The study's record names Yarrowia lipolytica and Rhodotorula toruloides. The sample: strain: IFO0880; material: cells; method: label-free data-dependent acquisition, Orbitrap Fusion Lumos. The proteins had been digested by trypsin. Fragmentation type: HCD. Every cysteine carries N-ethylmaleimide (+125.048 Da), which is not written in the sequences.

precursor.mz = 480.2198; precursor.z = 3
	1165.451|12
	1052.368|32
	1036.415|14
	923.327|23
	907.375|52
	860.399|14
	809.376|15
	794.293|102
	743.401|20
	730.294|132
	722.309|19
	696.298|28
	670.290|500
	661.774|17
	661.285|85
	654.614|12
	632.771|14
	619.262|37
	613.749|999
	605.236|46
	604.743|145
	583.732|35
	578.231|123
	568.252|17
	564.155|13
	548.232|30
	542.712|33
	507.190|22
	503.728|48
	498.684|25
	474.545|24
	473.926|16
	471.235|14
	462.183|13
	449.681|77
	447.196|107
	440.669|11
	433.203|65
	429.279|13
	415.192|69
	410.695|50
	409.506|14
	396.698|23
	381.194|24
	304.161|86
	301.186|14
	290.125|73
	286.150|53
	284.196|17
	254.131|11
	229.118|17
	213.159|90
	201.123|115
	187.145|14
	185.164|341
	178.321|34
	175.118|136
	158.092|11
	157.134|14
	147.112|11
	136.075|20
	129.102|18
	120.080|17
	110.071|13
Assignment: VLAAADIQADEER with a calcium ion in place of two protons (+37.947 Da); the site is not settled
Assignment confidence: 90%
Measured neutral mass: 1437.638 Da
Fragment annotation: 175.12 [y1], 304.16 [y2], 433.20 [y3], 548.23 [y4], 619.26 [y5], 507.19 [y8++], 542.71 [y9++], 578.23 [y10++], 613.75 [y11++], 670.29 [y12++], 447.20 [y12+++], 213.16 [b2], 284.20 [b3], 158.09 [y1-NH3], 286.15 [y2-H2O], 415.19 [y3-H2O], 730.29 [y6-NH3], 498.68 [y8-NH3++], 604.74 [y11-H2O++], 605.24 [y11-NH3++], 661.29 [y12-H2O++], 661.77 [y12-NH3++], 185.16 [a2], 474.55 [prec-NH3+++]